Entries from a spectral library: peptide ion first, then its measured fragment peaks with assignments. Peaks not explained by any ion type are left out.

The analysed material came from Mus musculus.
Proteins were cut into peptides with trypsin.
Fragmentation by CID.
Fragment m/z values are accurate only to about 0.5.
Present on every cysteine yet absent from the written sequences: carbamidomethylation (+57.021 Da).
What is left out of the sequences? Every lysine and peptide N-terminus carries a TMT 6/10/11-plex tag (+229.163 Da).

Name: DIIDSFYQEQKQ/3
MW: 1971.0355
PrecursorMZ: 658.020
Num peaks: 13
451.8 40 b6-H2O++
504.3 151 y2
526.9 45 y6++
542.3 124 b7++
606.3 41 b8++
670.8 198 b9++
758.3 999 y10++
761.2 75 y4
814.3 66 y11++
889.3 57 y5
913.5 525 b11++
920.3 137 b6
1083.5 89 b7
Posterior probability: 99%

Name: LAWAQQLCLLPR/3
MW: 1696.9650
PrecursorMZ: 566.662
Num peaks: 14
272.1 470 y2
385.1 175 y3
464.1 253 b6++
498.1 90 y4
514.2 66 y8++
520.8 596 b7++
600.7 260 b8++
657.0 314 b9++
658.1 527 y5
671.2 61 b4
713.8 999 b10++
771.1 115 y6
772.1 37 y6 isotope
799.3 50 b5
Posterior probability: 99%

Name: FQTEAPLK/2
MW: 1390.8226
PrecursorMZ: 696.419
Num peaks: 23
349.3 96 a1
376.3 354 y1
377.2 284 b1
477.3 58 a2
489.4 49 y2
505.3 332 b2
578.3 58 a3
586.4 999 y3
606.3 204 b3
657.4 677 y4
687.6 702 p-H2O++
717.3 32 b4-H2O
735.3 712 b4
736.4 83 b4 isotope
768.4 51 y5-H2O
778.4 49 a5
786.5 235 y5
806.3 788 b5
807.2 85 b5 isotope
887.5 485 y6
903.4 45 b6
998.4 130 b7-H2O
1015.5 295 y7
Posterior probability: 99%

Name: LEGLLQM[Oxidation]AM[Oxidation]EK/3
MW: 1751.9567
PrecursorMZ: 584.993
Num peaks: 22
321.8 424 b4++
376.3 364 y1
378.3 223 b5++
426.7 46 y5-H2O++
435.8 82 y5++
442.3 88 b6++
487.3 77 y2-H2O
490.8 71 y6-H2O++
499.8 49 y6++
505.4 640 y2
506.8 507 b7-H2O++
556.4 154 y7++
579.1 999 p-H2O+++
624.8 297 b9++
642.3 811 b4
643.4 64 b4 isotope
689.4 274 b10++
737.5 401 b5-H2O
755.4 266 b5
870.4 65 y5
883.5 126 b6
1111.6 240 y7
Posterior probability: 99%

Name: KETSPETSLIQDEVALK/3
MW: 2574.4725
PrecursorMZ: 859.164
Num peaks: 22
376.2 297 y1
489.2 394 y2
490.2 50 y2 isotope
560.3 685 y3
561.3 115 y3 isotope
565.8 88 b6++
616.3 116 b7++
659.4 374 y4
716.3 838 b2 or b9++
772.9 999 b10++
788.3 259 y5
837.3 437 b11++
853.2 170 p-H2O+++
894.5 810 b12++
903.3 342 y6
959.0 858 b13++
1008.4 855 b14++
1031.3 336 y7
1044.1 995 b15++
1100.9 413 b16++
1144.5 182 y8
1431.5 40 b9
Posterior probability: 99%